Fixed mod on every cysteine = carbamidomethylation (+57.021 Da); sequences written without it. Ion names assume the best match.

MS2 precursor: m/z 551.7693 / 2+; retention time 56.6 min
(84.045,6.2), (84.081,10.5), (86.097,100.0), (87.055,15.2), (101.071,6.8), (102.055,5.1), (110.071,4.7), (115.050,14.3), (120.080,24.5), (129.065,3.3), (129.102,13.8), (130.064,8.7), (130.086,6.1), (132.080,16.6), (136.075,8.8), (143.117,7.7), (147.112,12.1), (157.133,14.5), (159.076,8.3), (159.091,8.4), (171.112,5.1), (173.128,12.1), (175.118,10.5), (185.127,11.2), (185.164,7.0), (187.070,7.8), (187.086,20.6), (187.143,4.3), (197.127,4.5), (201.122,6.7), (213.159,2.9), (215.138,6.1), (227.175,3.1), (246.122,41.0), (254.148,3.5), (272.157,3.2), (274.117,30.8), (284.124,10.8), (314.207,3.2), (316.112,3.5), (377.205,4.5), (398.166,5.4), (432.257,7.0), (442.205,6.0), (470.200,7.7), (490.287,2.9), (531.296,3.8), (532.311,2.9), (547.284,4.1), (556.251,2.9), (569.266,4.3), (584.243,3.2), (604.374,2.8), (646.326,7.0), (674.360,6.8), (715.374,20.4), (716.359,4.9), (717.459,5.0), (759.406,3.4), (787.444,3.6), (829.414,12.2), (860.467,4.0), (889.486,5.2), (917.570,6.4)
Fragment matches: [(147.11, "y1"), (432.26, "y3"), (547.28, "y4"), (715.37, "y6"), (829.41, "y7"), (274.12, "b2"), (556.25, "b5"), (129.10, "y1-18"), (130.09, "y1-17"), (246.12, "a2"), (284.12, "internal-PAD"), (398.17, "internal-NPAD"), (470.20, "internal-PADW"), (569.27, "internal-PADWV"), (84.08, "imm K-17"), (87.06, "imm N"), (159.09, "imm W")]
Interpretation: SWNPADWVK (very high, 99%)
Modifications: none; Theoretical neutral mass: 1101.5243 Da; Mass error: -0.3 ppm; Matched intensity: 34%; Bond coverage: 5 of 8; Taxon: Phaeodactylum tricornutum; Residues the ladder does not order: S1-W2, P4-A5, W7-V8

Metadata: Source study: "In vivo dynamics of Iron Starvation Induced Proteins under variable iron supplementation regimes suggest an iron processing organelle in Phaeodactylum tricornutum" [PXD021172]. The sample was sourced from Phaeodactylum tricornutum. Sample details: material: cells. Enzymatic digestion was performed using trypsin. MS used: Q Exactive Plus.